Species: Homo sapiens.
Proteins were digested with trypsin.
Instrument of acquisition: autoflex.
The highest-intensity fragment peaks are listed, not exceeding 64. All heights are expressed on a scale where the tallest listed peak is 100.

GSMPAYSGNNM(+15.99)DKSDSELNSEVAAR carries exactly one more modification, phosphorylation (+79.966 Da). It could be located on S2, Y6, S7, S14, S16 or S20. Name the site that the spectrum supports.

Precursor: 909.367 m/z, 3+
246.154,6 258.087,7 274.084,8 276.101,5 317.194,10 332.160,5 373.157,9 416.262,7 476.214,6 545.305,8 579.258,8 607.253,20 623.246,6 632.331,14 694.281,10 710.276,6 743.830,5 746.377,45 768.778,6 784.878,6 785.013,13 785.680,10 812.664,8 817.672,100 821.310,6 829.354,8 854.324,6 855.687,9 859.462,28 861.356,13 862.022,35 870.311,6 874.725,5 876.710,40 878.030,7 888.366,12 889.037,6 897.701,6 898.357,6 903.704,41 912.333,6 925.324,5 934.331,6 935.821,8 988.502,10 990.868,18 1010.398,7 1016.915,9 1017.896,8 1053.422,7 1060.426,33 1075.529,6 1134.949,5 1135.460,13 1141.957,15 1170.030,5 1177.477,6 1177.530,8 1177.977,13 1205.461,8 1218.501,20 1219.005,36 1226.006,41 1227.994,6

Position of the modification: S14. Written out: GSMPAYSGNNM(+15.99)DKS(+79.97)DSELNSEVAAR. Ion(s) b14 2+ at 768.778 and y10 at 1075.529: match for S14, no match for S16. Placement on S14 fits y7 at 746.377, y8 at 859.462 and b18 2+ at 990.868; placement on S20 does not. Supporting ion data: b7 at 694.281 and y18 2+ at 1016.915. Fit: S14, not S7.

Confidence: fairly confident, 90%
Other candidates: GSMPAYSGNNM(+15.99)DKSDS(+79.97)ELNSEVAAR, doubtful, 5%
Marked peaks, taking the likeliest candidate:
mz,ion
817.67,y22 3+
746.38,y7
903.70,p-NH3 3+
1226.01,y22 2+
876.71,p-H3PO4 3+
1060.43,y19 2+
859.46,y8
607.25,b6
990.87,b18 2+
1141.96,y20 2+
632.33,y6
861.36,y23 3+
1177.98,y21 2+ isotope
694.28,b7
988.50,y9
317.19,y3
1016.92,y18 2+
373.16,b4
579.26,a6
1205.46,b22 2+
545.31,y5
416.26,y4
258.09,b3-H2O
1177.48,y21 2+
1075.53,y10
934.33,b17 2+
768.78,b14 2+
246.15,y2
476.21,int(PAYSG)
276.10,b3
332.16,int(PAY)
925.32,b17-H2O 2+